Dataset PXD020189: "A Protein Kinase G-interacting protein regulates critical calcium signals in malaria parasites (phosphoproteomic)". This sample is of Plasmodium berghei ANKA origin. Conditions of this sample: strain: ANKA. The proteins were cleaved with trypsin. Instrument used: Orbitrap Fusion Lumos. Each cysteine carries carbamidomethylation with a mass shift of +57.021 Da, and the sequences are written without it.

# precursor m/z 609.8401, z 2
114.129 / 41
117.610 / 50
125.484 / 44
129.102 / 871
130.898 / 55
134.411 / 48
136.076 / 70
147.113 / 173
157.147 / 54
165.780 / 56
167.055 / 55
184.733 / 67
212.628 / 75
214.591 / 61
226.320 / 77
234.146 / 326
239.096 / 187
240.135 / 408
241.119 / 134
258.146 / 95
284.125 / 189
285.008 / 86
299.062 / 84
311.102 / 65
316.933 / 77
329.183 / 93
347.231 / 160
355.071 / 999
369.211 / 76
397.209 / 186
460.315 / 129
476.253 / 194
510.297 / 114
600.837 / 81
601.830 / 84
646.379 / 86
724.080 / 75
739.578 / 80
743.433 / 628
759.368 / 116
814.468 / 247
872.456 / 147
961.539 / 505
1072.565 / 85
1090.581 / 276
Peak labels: y1-H2O at 129.10, y1 at 147.11, y2 at 234.15, b2-H2O at 240.14, b2-NH3 at 241.12, b2 at 258.15, internal PAD at 284.13, y3 at 347.23, internal PADI at 397.21, y4 at 460.32, b4 at 476.25, internal PADIL at 510.30, p-H2O++ at 600.84, y6 at 646.38, y7 at 743.43, b7 at 759.37, y8 at 814.47, b8 at 872.46, y9 at 961.54, b10 at 1072.57, y10 at 1090.58
Plausible peptides:
1. KEFAPADILSK, 99%
Modified residues: none
Monoisotopic mass: 1217.6656 Da
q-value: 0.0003
From protein: LCCL domain-containing protein (PBANKA_1300700, A0A509API0)
Protein positions: 963-973
Organism: Plasmodium berghei
Neutral mass: 1217.666 Da